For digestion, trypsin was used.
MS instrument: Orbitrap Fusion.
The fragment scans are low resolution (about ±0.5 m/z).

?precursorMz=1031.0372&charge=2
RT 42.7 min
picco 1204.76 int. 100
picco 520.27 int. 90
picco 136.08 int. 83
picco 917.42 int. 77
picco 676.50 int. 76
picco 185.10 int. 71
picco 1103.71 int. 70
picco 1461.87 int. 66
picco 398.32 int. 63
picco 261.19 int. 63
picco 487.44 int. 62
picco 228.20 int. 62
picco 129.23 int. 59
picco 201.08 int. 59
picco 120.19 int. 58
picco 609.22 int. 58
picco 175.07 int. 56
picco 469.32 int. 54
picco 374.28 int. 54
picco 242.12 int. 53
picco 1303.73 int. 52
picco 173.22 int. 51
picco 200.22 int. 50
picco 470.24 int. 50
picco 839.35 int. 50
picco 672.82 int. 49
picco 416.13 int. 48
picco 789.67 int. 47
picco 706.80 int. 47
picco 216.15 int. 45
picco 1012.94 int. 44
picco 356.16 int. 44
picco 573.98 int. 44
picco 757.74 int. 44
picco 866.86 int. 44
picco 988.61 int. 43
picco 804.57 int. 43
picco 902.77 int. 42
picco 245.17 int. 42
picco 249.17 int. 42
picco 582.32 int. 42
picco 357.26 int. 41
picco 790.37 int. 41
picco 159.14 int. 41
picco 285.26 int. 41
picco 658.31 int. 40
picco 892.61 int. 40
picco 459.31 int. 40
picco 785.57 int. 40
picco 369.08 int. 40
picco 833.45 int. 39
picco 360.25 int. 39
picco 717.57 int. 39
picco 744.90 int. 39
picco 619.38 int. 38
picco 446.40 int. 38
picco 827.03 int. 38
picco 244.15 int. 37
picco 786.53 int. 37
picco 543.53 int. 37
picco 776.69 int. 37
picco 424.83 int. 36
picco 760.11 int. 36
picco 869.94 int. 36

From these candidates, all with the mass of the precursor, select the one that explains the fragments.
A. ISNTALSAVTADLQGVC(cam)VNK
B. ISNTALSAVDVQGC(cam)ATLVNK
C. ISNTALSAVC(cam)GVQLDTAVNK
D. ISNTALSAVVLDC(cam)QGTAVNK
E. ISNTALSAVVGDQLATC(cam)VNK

Option A. Matches (b and y ions) = 14 for A, 9 for B, 9 for C, 9 for D and 9 for E.

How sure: 99%
Assigned peaks: y1-H2O (129.23), a2 (173.22), b2 (201.08), y2 (261.19), y3 (360.25), b4-H2O (398.32), b4 (416.13), b5-H2O (469.32), b5 (487.44), y4 (520.27), y5 (619.38), y6 (676.50), y7 (804.57), y8 (917.42), y10 (1103.71), y11 (1204.76), y12 (1303.73), y14 (1461.87)